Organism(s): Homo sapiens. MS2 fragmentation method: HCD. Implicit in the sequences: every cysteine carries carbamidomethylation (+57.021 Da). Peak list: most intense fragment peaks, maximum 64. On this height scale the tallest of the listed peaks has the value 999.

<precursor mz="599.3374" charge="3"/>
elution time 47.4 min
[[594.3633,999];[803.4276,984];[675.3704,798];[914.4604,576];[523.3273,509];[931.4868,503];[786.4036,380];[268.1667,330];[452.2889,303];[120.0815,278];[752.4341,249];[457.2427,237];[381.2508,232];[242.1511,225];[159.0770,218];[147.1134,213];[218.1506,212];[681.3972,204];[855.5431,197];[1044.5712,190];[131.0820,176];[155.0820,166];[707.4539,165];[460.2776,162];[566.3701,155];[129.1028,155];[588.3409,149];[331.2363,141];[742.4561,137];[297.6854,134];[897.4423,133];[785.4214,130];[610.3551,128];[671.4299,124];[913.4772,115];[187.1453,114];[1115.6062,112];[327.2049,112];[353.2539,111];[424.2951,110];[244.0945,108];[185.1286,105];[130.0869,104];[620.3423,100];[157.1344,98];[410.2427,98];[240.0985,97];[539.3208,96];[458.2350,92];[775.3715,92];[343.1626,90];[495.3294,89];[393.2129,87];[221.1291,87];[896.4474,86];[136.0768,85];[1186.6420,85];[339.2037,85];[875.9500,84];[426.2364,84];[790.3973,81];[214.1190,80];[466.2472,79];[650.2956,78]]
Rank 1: ASPGLLAAALQQSQELAK
Match confidence: 0.99
Modifications: none
Molecular formula: C78H134N22O26
Error: +3.6 ppm
Bond coverage: 14 of 17
Fragment matches:
147.1134	y1+
218.1506	y2+
331.2363	y3+
460.2776	y4+
588.3409	y5+
675.3704	y6+
803.4276	y7+
931.4868	y8+
466.2472	y8++
1044.5712	y9+
1115.6062	y10+
1186.6420	y11+
159.0770	b2+
426.2364	b5+
539.3208	b6+
610.3551	b7+
681.3972	b8+
752.4341	b9+
129.1028	y1-H2O+
130.0869	y1-NH3+
785.4214	y7-H2O+
786.4036	y7-NH3+
393.2129	y7-H2O++
913.4772	y8-H2O+
914.4604	y8-NH3+
457.2427	y8-H2O++
620.3423	y12-H2O++
131.0820	a2+
155.0820	internal PG
157.1344	internal LA-CO
185.1286	internal LA
214.1190	internal AAA
242.1511	internal LQ
268.1667	internal PGL
327.2049	internal LAAA
381.2508	internal PGLL
452.2889	internal PGLLA
523.3273	internal PGLLAA